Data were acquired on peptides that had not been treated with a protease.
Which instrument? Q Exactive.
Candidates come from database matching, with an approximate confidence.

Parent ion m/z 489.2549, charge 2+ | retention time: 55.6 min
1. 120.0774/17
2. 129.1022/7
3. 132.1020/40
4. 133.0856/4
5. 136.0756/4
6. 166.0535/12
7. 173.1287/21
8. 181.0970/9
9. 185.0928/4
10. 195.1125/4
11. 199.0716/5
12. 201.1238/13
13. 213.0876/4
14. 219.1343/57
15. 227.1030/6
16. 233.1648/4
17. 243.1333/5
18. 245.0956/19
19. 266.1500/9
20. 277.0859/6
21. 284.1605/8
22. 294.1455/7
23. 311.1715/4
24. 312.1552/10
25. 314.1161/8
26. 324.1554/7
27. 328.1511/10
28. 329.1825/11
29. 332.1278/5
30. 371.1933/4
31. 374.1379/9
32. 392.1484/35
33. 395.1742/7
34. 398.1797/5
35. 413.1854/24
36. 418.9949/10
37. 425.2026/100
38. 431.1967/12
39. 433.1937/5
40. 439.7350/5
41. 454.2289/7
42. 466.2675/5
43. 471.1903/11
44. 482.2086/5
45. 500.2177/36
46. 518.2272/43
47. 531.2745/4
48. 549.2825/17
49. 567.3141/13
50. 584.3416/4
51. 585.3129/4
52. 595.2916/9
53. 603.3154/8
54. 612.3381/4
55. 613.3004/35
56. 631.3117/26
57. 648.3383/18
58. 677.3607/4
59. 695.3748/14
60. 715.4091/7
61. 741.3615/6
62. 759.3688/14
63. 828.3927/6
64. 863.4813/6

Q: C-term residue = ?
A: L/I = leucine or isoleucine.

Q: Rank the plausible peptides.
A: M[Oxidation]PSVSLQSL (almost certain, 99%)

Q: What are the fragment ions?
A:
132.1020 → y1
181.0970 → b2-CH4SO
185.0928 → int PS
201.1238 → y2-H2O
219.1343 → y2
245.0956 → b2
266.1500 → int PSV-H2O
284.1605 → int PSV
314.1161 → b3-H2O
329.1825 → y3-H2O
332.1278 → b3
371.1933 → int PSVS
413.1854 → b4-H2O
431.1967 → b4
454.2289 → b5-CH4SO
500.2177 → b5-H2O
518.2272 → b5
567.3141 → b6-CH4SO
603.3154 → a6
612.3381 → int PSVSLQ
613.3004 → b6-H2O
631.3117 → b6
695.3748 → b7-CH4SO
741.3615 → b7-H2O
759.3688 → b7
828.3927 → b8-H2O

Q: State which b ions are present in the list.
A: b2, b3, b4, b5, b6 and b7.

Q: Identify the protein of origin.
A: Hyccin (HYCC1, Q9BYI3), residues 195 to 203.

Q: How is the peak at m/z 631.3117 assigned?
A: Ion: b6. m/z: 631.3117. Corresponds to the first 6 residues (MPSVSL), charge 1+.

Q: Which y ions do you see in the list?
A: y1 and y2.